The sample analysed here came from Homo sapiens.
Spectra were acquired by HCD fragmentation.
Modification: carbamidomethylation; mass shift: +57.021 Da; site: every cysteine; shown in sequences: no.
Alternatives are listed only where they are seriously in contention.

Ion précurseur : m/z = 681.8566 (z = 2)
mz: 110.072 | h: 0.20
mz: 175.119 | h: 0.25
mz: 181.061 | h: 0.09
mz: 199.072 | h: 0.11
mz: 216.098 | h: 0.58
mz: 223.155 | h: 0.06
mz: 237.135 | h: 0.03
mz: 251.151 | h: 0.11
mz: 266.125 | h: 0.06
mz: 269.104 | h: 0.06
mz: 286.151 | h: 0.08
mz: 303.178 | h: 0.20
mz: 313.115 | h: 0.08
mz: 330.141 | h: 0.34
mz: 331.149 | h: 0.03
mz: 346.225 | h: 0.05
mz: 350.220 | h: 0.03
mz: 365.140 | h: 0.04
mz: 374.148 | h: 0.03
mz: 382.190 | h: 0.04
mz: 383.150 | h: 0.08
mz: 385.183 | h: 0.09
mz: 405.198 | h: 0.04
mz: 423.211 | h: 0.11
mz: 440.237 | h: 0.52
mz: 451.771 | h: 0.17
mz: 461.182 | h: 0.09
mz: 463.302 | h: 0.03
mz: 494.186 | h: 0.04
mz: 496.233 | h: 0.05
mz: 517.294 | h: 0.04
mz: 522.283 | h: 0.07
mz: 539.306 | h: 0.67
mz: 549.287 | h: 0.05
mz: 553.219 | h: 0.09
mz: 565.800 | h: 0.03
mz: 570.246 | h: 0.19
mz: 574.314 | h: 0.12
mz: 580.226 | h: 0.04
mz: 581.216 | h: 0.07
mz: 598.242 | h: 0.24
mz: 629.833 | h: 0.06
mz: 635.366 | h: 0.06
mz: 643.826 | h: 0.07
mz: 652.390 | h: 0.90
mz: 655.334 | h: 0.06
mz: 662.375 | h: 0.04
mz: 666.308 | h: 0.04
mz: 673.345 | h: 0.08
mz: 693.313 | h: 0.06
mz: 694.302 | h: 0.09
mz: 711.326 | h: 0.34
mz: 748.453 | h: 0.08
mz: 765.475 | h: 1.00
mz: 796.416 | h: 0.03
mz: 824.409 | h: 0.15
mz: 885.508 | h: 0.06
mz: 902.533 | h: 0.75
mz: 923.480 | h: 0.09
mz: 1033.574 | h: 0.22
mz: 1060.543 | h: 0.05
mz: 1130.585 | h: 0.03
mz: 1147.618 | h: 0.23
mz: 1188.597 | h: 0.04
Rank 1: SQNMHLIVHQR (0.99)
Modifications: none; Elemental formula: C57H95N21O16S; Backbone bonds with an ion: 9 of 10; Protein match: Endothelial zinc finger protein induced by tumor necrosis factor alpha (ZNF71, Q9NQZ8); Protein's organism: Homo sapiens; Stretches of unproven order: S1-Q2
Identified fragments:
765.475: y6
652.390: y5
902.533: y7
539.306: y4
216.098: b2
440.237: y3
330.141: b3
711.326: b6
175.119: y1
598.242: b5
1147.618: y9
1033.574: y8
303.178: y2
110.072: Imm-H
570.246: a5
451.771: y7(2+)
824.409: b7
574.314: y9(2+)
199.072: b2-NH3
251.151: internal HL
423.211: y3-NH3
923.480: b8
461.182: b4
694.302: b6-NH3
673.345: p-NH3(2+)
313.115: b3-NH3
286.151: y2-NH3
383.150: internal NMH
748.453: y6-NH3
522.283: y4-NH3
581.216: b5-NH3
635.366: y5-NH3
223.155: internal HL-CO
885.508: y7-NH3
629.833: y10-NH3(2+)
693.313: b6-H2O
266.125: internal HQ
496.233: internal NMHL
1060.543: b9
382.190: internal MHL
580.226: b5-H2O
517.294: y8(2+)
1188.597: b10
350.220: internal IVH
1130.585: y9-NH3
463.302: internal HLIV
565.800: y9-NH3(2+)
374.148: internal QNM
796.416: a7
237.135: internal VH